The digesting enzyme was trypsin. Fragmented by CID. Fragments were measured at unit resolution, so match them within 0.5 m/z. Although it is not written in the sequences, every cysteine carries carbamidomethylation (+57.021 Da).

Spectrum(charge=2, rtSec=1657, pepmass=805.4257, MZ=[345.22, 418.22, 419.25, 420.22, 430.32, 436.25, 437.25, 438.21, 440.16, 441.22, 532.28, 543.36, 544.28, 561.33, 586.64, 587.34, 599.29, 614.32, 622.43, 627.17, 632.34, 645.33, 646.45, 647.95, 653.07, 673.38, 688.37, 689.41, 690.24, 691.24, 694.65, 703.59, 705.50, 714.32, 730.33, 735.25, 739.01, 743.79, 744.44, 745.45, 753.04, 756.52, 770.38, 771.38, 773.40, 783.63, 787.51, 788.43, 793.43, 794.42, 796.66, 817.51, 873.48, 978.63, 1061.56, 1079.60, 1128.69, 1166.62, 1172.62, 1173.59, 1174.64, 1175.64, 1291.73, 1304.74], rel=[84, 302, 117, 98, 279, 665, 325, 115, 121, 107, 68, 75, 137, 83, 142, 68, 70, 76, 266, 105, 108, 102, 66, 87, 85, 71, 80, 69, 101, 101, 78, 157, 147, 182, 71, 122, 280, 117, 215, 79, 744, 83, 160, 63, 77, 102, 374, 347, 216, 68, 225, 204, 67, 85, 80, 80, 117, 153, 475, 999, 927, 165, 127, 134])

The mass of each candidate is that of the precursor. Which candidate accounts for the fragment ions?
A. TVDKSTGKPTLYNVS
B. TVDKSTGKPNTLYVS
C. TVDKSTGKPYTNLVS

A - TVDKSTGKPTLYNVS.

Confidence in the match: very high
Peak identities: 753.04 [b14^2+] | 796.66 [precursor-H2O^2+] | 793.43 [y7] | 817.51 [b8] | 703.59 [b13^2+] | 1166.62 [y11] | 705.50 [y13^2+] | 1291.73 [b12] | 1128.69 [b11] | 632.34 [b6] | 647.95 [y12^2+] | 978.63 [y9] | 1061.56 [y10-H2O] | 1079.60 [y10] | 614.32 [b6-H2O] | 794.42 [y7 isotope]